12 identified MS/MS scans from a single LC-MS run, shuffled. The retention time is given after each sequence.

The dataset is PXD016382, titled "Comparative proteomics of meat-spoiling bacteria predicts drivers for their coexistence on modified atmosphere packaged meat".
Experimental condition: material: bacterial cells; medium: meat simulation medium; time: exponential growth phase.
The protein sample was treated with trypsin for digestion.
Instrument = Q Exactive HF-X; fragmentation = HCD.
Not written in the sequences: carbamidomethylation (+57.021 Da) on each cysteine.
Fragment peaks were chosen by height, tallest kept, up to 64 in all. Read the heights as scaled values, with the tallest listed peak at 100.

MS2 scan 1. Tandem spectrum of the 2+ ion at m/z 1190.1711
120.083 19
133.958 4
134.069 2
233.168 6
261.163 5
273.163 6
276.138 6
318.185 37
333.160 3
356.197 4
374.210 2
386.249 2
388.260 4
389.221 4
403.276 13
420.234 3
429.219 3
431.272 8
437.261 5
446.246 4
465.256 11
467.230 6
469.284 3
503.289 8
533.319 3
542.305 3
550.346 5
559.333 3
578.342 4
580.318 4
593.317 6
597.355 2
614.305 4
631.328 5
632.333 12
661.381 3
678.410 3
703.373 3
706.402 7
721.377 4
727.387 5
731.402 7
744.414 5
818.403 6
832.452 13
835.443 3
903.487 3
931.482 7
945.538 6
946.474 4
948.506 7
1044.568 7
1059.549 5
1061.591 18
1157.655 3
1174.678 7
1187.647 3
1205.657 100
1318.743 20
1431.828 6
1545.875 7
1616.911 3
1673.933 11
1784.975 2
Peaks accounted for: y3 388.260, y4 503.289, y5 632.333, y6 731.402, y7 832.452, y8 945.538, y10 1205.657, y11 1318.743, y12 1431.828, y13 1545.875, y14 1616.911, y15 1673.933, b3 318.185, b4 431.272, b5 578.342, b6 706.402, b9 948.506, b10 1061.591, b11 1174.678, y10-H2O 1187.647, y16-NH3 1784.975, b9-NH3 931.482, b10-NH3 1044.568, b11-NH3 1157.655, a4 403.276, a5 550.346, a6 678.410, FI-CO internal 233.168, FI internal 261.163, FQ internal 276.138, FQG internal 333.160, GANL internal 356.197, IPY internal 374.210, IFQ internal 389.221, IFQG internal 446.246, GFIF internal 465.256, PYLTVE internal 703.373, F immonium 120.083
Proposed sequence: IGFIFQGANLIPYLTVEDQLK
Certainty: 0.99
RT: 69.2 min

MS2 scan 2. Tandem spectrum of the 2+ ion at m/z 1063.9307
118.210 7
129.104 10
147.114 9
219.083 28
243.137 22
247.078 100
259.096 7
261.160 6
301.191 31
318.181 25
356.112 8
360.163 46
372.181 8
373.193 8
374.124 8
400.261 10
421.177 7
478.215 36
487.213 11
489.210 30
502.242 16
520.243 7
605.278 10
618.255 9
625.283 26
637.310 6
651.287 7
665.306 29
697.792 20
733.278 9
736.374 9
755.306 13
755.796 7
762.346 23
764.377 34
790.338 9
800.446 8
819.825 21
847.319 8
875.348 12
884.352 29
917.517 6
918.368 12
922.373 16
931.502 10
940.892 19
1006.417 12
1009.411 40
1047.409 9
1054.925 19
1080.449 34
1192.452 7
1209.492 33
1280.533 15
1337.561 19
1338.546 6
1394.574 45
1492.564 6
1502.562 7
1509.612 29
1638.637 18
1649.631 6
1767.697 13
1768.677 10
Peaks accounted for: y1 147.114, y2 261.160, y3 318.181, y4 478.215, y5 625.283, y6 762.346, y7 922.373, y8 1009.411, y9 1080.449, y10 1209.492, y11 1280.533, y12 1337.561, y13 1394.574, y13^2 697.792, y14 1509.612, y14^2 755.306, y15 1638.637, y15^2 819.825, y16 1767.697, y16^2 884.352, y17^2 940.892, y18^2 1006.417, b2 247.078, b3 360.163, b4 489.210, b5 618.255, b6 733.278, b8 847.319, b9 918.368, b10 1047.409, b14 1502.562, b15 1649.631, y1-H2O 129.104, y10-NH3 1192.452, y14-NH3 1492.564, y16-H2O^2 875.348, a2 219.083, parent-H2O^2 1054.925, IE internal 243.137, EE internal 259.096, EED-H2O internal 356.112, IEE internal 372.181, EED internal 374.124, IEED internal 487.213
Proposed sequence: DMIEEDGGAEASCHFCGNK
Certainty: 0.99
RT: 37.6 min

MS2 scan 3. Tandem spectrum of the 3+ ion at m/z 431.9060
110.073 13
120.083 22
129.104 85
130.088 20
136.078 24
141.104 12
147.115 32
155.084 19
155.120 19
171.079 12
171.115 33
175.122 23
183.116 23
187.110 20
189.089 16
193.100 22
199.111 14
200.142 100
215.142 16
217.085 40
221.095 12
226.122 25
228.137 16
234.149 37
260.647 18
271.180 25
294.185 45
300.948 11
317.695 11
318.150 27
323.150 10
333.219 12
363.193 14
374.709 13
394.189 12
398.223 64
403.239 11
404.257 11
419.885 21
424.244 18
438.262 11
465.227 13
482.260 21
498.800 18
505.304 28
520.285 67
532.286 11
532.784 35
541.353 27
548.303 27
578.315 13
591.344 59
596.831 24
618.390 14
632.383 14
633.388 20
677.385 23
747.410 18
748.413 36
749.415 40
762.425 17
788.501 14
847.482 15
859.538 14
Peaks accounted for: y1 147.115, y2 294.185, y4 520.285, y4^2 260.647, y6 762.425, y7^2 438.262, y9^2 548.303, y10^2 596.831, y10^3 398.223, b2 199.111, b5 532.286, y1-H2O 129.104, y1-NH3 130.088, a2 171.115, a3 228.137, PGY internal 318.150, F immonium 120.083, Y immonium 136.078
Proposed sequence: TPGYINKPEFK
Certainty: 0.99
Likely also present: LGGAHAAVITAVSK, charge 3, m/z 432.26; its peaks: y2 234.149, y3 333.219, y4 404.257, y5 505.304, b7 578.315, y6 618.390, b8 677.385, y8 788.501, y9 859.538
RT: 35.9 min

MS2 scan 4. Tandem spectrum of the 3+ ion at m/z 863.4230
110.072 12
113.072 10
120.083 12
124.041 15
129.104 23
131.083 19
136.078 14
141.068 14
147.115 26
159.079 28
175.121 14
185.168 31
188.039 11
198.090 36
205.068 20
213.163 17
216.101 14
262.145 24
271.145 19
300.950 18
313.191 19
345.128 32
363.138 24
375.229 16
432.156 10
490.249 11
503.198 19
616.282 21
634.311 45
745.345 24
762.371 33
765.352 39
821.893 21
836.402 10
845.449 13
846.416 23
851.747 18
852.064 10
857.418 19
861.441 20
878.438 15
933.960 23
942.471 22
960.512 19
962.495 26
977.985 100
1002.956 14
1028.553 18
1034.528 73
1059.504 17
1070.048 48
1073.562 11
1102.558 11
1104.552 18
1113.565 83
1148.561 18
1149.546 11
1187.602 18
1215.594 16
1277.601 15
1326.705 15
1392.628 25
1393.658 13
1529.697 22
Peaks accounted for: y1 147.115, y2 262.145, y3 375.229, y6 634.311, y7 762.371, y8 861.441, y9 962.495, y11 1148.561, y12 1277.601, y13 1392.628, y14 1529.697, y14^2 765.352, y15^2 821.893, y16^2 878.438, y17^2 942.471, y18^2 977.985, y19^2 1034.528, y20^2 1070.048, y21^2 1113.565, y23^2 1215.594, b2 159.079, b3 216.101, b4 363.138, y1-H2O 129.104, y7-NH3 745.345, y17-NH3^2 933.960, y21-H2O^2 1104.552, b2-H2O 141.068, b3-H2O 198.090, b4-H2O 345.128, b5-H2O 432.156, b6-H2O 503.198, b7-H2O 616.282, a2 131.083, parent-H2O^3 857.418, GM[Oxidation] internal 205.068, LAQ internal 313.191, H immonium 110.072
Proposed sequence: GTGM[Oxidation]SALAQILHDEGETVQGSDIDK
Certainty: 0.99
RT: 53.6 min

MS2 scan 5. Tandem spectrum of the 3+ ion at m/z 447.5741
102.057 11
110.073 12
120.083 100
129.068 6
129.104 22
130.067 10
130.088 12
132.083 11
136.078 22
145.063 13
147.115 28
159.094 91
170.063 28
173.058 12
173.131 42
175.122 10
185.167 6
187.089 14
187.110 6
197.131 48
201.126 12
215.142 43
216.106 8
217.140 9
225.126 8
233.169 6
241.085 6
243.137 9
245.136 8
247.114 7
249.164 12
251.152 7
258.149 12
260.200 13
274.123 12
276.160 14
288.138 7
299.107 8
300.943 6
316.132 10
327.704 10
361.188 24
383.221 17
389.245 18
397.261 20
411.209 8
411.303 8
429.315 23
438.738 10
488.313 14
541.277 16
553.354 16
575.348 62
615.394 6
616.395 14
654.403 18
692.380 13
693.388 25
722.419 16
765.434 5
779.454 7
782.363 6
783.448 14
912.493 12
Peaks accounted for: y1 147.115, y2 260.200, y3 397.261, y5 553.354, y6 654.403, y6^2 327.704, y7 783.448, y8 912.493, b2 243.137, y1-H2O 129.104, y1-NH3 130.088, y7-H2O 765.434, y7-H2O^2 383.221, y9-NH3^2 541.277, b2-H2O 225.126, b3-H2O 411.209, a1 102.057, a2 215.142, TGV internal 258.149, H immonium 110.073, W immonium 159.094
Proposed sequence: ELWEETGVHLK
Certainty: 0.99
RT: 45.0 min

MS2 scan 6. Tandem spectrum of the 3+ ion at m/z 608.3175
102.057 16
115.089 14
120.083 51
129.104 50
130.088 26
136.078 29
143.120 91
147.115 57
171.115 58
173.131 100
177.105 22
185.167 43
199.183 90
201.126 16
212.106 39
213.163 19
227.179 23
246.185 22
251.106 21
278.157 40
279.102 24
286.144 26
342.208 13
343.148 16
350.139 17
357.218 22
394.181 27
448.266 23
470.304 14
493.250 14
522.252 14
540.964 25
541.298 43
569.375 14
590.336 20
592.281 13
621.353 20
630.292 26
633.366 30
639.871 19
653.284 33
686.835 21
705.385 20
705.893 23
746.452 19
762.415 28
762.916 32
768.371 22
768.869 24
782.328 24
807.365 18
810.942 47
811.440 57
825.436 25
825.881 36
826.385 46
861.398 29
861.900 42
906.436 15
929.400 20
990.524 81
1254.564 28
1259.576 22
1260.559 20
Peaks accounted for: y1 147.115, y3 394.181, y4 493.250, y5 653.284, y6 782.328, y7 929.400, y10 1254.564, b2 213.163, b3 342.208, b4 470.304, b5 569.375, y1-H2O 129.104, y1-NH3 130.088, a2 185.167, E immonium 102.057, F immonium 120.083
Proposed sequence: VLEKVPVEFECVCSK
Certainty: 0.99
Likely also present: VADYITDHVDEDGIMK, charge 3, m/z 607.63; its peaks: b2 171.115, y2 278.157, b3 286.144, y4 448.266, y7 807.365, y8 906.436, y11 1259.576
RT: 45.6 min

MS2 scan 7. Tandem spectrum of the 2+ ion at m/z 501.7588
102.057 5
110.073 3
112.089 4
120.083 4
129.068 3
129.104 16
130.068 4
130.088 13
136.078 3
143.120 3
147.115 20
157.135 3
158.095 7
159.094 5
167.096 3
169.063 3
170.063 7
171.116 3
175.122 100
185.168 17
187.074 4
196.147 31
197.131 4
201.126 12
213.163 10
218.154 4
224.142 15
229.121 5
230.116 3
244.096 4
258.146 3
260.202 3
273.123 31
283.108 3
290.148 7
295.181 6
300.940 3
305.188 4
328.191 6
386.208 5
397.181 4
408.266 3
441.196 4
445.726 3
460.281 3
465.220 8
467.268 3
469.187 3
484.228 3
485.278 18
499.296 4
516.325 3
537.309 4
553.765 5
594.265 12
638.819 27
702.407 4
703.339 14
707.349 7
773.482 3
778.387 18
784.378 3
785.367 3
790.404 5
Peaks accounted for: y1 147.115, y2 218.154, y3 305.188, y4 465.220, y5 594.265, y6 707.349, y7 778.387, b7 785.367, y1-H2O 129.104, y1-NH3 130.088, y2-NH3 201.126, a2 197.131, E immonium 102.057
Proposed sequence: [Gln->pyro-Glu]-QLALECSAK
Certainty: 0.99
RT: 33.9 min

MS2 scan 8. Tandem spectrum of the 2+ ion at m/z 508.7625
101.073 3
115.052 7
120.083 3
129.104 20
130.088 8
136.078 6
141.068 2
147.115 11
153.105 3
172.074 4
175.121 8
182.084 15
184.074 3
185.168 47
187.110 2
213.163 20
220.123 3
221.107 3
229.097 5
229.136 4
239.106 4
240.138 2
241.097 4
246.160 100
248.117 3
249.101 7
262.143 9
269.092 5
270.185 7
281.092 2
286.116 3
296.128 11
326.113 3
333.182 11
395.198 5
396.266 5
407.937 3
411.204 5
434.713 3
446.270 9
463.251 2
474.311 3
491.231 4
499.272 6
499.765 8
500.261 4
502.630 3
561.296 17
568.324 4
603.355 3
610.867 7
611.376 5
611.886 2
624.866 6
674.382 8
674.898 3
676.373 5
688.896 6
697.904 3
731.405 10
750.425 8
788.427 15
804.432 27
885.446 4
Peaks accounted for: y1 147.115, y2 262.143, y3 333.182, y4 446.270, y5 561.296, y6 674.382, y7 731.405, y8 788.427, b2 115.052, b3 229.097, b4 286.116, y1-H2O 129.104, y1-NH3 130.088, y9-NH3 885.446, b4-NH3 269.092, b5-NH3 326.113
Proposed sequence: GGNGGLDLADK
Certainty: 0.99
RT: 34.4 min

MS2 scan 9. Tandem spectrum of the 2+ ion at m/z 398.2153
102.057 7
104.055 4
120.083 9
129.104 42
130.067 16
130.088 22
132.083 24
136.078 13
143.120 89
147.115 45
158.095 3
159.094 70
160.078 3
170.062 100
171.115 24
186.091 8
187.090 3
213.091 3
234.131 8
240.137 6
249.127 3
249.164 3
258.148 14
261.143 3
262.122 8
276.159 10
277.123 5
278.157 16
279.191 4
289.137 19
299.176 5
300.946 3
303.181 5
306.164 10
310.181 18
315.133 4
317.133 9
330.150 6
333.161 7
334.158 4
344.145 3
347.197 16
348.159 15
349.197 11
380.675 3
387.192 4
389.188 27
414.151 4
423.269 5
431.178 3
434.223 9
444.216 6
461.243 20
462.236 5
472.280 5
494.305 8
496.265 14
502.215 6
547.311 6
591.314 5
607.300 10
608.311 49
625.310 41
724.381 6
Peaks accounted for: y1 147.115, y2 278.157, y3 349.197, y4 496.265, y5 625.310, y6 724.381, b2 171.115, y1-H2O 129.104, y1-NH3 130.088, y5-H2O 607.300, a2 143.120, EFA-H2O internal 330.150, EFA internal 348.159, E immonium 102.057, M immonium 104.055, F immonium 120.083
Proposed sequence: AVEFAMK
Certainty: 0.90
RT: 39.1 min

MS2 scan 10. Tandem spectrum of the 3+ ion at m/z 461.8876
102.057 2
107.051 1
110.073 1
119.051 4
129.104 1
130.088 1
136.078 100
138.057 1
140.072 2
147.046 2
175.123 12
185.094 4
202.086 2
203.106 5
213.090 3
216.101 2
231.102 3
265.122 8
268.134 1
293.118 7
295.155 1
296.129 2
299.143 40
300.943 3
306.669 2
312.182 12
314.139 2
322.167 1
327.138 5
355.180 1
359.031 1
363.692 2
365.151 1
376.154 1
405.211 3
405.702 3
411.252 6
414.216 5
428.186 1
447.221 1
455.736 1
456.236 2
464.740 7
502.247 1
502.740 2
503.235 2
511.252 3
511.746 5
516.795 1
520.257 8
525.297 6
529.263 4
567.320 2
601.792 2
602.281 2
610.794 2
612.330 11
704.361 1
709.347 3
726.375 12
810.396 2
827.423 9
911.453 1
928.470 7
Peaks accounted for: y1 175.123, y2 312.182, y3 411.252, y4 525.297, y5 612.330, y5^2 306.669, y6 726.375, y6^2 363.692, y7 827.423, y7^2 414.216, y8 928.470, y8^2 464.740, y9^2 529.263, y10^2 610.794, b2 327.138, y2-NH3 295.155, y6-NH3 709.347, y6-NH3^2 355.180, y7-NH3 810.396, y7-H2O^2 405.211, y7-NH3^2 405.702, y8-NH3 911.453, y8-H2O^2 455.736, y9-H2O^2 520.257, y10-H2O^2 601.792, y10-NH3^2 602.281, a2 299.143, a3 428.186, TT-H2O internal 185.094, NS internal 202.086, TT internal 203.106, ET-H2O internal 213.090, TN internal 216.101, ET internal 231.102, YE-CO internal 265.122, YE internal 293.118, E immonium 102.057, H immonium 110.073, Y immonium 136.078
Proposed sequence: YYETTNSNVHR
Certainty: 0.99
RT: 24.5 min

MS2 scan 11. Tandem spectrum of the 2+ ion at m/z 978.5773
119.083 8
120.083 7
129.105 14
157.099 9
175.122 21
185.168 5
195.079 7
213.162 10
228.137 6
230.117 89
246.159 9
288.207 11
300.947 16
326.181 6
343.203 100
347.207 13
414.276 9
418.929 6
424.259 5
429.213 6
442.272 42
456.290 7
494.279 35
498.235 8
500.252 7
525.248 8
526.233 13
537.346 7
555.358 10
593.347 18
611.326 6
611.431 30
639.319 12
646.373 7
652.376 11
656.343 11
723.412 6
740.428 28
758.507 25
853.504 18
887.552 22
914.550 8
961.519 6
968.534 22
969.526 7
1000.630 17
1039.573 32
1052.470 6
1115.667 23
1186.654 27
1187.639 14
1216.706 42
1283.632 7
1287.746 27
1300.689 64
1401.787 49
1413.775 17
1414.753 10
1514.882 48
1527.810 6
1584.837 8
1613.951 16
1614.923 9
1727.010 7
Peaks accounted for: y1 175.122, y2 288.207, y5 611.431, y6 758.507, y7 887.552, y8 1000.630, y9 1115.667, y10 1216.706, y11 1287.746, y12 1401.787, y13 1514.882, y14 1613.951, y15 1727.010, b2 230.117, b3 343.203, b4 442.272, b5 555.358, b3-NH3 326.181, b4-H2O 424.259, b5-H2O 537.346, b6-NH3 652.376, b7-NH3 723.412, a4 414.276, LV-CO internal 185.168, LV internal 213.162, F immonium 120.083
Proposed sequence: TQLVLNATDIEFPLIIR
Certainty: 0.99
Likely also present: GVAGSGNINFADLFVFTAR, charge 2, m/z 978.51; its peaks: b2 157.099, b3 228.137, y2 246.159, y3 347.207, b6 429.213, y4 494.279, y5 593.347, b8 656.343, y7 853.504, y8 968.534, y9 1039.573, y11 1300.689, y12 1413.775, y13 1527.810, y14 1584.837
RT: 66.7 min

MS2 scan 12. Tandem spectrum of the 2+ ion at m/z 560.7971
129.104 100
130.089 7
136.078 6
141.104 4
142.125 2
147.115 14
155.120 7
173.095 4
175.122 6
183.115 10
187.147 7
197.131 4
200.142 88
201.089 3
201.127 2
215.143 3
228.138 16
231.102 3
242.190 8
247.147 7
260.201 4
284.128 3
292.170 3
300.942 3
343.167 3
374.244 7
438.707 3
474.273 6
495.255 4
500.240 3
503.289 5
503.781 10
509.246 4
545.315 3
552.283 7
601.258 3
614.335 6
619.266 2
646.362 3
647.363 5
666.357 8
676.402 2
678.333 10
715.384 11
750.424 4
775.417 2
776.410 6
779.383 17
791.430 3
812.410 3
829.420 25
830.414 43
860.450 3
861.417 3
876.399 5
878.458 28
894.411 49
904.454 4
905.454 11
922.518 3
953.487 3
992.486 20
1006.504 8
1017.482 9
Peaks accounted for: y1 147.115, y2 260.201, y4 374.244, y5 503.289, y6 666.357, y7 829.420, y8 992.486, b2 292.170, y1-H2O 129.104, y1-NH3 130.089, y2-H2O 242.190, parent-NH3^2 552.283, Y immonium 136.078
Proposed sequence: KYYYEGGIK
Certainty: 0.99
RT: 32.1 min